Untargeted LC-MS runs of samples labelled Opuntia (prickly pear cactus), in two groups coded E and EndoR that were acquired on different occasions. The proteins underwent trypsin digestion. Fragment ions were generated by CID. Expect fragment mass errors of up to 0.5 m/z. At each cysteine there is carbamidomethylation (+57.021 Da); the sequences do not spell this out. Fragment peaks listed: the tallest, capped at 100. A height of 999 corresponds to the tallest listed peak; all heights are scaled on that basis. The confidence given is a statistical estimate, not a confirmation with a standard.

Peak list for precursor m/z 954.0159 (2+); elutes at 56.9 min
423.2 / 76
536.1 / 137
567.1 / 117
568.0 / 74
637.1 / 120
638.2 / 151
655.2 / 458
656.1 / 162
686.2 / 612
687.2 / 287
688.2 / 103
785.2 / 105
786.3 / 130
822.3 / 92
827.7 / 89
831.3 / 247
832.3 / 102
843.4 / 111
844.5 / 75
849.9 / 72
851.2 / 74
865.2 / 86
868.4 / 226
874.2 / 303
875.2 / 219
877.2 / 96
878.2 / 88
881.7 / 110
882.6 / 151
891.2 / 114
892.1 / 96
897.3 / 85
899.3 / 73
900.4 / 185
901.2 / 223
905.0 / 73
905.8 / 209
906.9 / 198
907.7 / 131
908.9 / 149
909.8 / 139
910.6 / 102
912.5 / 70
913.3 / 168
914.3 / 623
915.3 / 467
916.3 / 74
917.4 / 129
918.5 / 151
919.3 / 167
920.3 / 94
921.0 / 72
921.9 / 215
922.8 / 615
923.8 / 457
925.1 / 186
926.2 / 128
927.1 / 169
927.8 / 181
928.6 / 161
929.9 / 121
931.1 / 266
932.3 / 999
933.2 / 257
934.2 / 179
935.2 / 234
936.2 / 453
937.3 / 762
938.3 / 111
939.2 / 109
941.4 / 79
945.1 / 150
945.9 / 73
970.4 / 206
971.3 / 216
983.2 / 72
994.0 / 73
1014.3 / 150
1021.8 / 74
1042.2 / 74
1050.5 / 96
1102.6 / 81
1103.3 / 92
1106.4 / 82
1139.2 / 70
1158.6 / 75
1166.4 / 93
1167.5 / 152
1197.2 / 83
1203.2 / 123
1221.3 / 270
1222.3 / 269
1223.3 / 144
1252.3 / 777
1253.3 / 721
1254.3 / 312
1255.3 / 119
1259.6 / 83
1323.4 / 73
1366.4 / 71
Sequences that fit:
1) GDLGAQIPLEQVPSVQQK (90%)
Molecular formula: C83H139N23O28 | Monoisotopic mass: 1906.0160 Da | Bonds covered: 5 of 17 | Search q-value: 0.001 | Precursor neutral mass: 1906.017 Da
Fragment ions:
637.1 b7-H2O
638.2 b7-NH3
655.2 b7
656.1 b7 M+1
686.2 y6
687.2 y6 M+1
785.2 y7
865.2 b9
913.3 y8
945.1 precursor-H2O++
1042.2 y9
1221.3 b12
1252.3 y11
1253.3 y11 M+1